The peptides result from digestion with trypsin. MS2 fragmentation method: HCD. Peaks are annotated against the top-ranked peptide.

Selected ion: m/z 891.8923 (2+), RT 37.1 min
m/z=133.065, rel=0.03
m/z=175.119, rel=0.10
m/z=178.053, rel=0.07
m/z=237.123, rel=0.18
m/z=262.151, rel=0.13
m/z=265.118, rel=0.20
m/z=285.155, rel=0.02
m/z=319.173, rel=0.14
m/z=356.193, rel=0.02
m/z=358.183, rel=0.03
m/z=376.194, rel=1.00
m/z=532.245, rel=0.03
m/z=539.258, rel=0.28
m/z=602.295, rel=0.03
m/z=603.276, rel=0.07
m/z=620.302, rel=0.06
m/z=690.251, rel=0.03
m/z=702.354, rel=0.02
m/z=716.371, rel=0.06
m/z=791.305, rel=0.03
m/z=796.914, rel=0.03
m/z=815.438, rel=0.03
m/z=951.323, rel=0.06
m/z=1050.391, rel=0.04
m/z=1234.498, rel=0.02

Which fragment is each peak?
y(1) = 175.12, a(2) = 237.12, y(2) = 262.15, b(2) = 265.12, internal LGN = 285.16, y(3) = 319.17, internal LGNA = 356.19, y(4)-H2O = 358.18, y(4) = 376.19, b(5)-NH3 = 532.25, y(5) = 539.26, b(6)-H2O = 602.30, b(6)-NH3 = 603.28, b(6) = 620.30, y(6) = 690.25, y(7) = 791.31, b(8)-NH3 = 815.44, y(8) = 951.32, y(9) = 1050.39

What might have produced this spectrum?
TYLGNALVC[Carbamidomethyl]TC[Trioxidation]YGGSR, very likely

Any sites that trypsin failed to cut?
Missed sites: 0.